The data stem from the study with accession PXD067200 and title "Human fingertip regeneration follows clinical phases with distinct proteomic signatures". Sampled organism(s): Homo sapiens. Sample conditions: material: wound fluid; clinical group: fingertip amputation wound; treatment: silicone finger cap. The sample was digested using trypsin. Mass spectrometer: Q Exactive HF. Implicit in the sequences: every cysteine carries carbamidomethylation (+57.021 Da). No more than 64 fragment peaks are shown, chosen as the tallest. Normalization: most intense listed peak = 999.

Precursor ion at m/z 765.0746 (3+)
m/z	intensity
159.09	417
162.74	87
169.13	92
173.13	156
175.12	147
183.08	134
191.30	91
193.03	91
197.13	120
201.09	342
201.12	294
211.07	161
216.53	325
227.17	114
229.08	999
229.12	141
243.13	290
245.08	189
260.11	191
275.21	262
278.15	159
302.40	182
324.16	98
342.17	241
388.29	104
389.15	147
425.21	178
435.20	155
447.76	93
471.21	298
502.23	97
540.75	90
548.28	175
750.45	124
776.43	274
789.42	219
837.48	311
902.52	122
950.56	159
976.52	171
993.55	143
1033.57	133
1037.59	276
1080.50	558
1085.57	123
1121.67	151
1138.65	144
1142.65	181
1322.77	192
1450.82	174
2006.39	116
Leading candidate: [+42.0106]-ADLEMQIESLKEELAYLKK
How sure: less likely, 35%
Matched peaks: {"201.09": "a2", "211.07": "b2-H2O", "229.08": "b2", "275.21": "y2", "324.16": "b3-H2O", "342.17": "b3", "388.29": "y3", "389.15": "internal EMQ", "471.21": "b4", "502.23": "internal LEMQ", "837.48": "y14-H2O(2+)", "976.52": "y16(2+)", "993.55": "y8", "1121.67": "y9", "1450.82": "y12"}